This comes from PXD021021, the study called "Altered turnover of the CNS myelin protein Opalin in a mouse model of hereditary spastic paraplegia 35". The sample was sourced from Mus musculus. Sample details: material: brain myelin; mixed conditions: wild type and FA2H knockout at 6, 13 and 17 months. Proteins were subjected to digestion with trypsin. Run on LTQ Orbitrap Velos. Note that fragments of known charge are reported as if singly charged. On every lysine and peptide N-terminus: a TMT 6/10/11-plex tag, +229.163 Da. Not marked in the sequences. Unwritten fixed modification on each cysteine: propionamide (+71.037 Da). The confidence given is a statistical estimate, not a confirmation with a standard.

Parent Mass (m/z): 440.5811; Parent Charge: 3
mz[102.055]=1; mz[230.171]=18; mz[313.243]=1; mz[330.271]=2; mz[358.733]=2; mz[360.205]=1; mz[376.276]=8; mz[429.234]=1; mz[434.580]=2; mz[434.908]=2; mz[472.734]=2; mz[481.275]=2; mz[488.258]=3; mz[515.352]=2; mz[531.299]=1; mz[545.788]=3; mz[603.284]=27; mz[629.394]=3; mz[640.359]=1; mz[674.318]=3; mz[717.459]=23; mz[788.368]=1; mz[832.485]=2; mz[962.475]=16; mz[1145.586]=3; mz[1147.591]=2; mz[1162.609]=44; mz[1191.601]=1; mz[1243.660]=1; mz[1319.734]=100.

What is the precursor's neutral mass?
1318.721 Da, found by subtracting 1.00728 from the m/z and multiplying the difference by 3.

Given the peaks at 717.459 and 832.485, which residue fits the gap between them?
The difference is 115.026, which corresponds to aspartate (D), residue mass 115.027.

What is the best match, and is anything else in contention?
* EEDANRK (0.99)

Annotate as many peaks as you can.
376.28 = y1, 717.46 = y4, 832.49 = y5, 481.28 = y6^2, 488.26 = b2, 603.28 = b3, 674.32 = b4, 788.37 = b5, 472.73 = b6^2, 515.35 = y2-NH3, 629.39 = y3-NH3, 434.58 = p-H2O^3, 434.91 = p-NH3^3, 1319.73 = p, 102.06 = immonium E, 230.17 = whole tag

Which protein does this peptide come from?
Cell adhesion molecule 2 (Cadm2, Q8BLQ9), residues 174 to 180.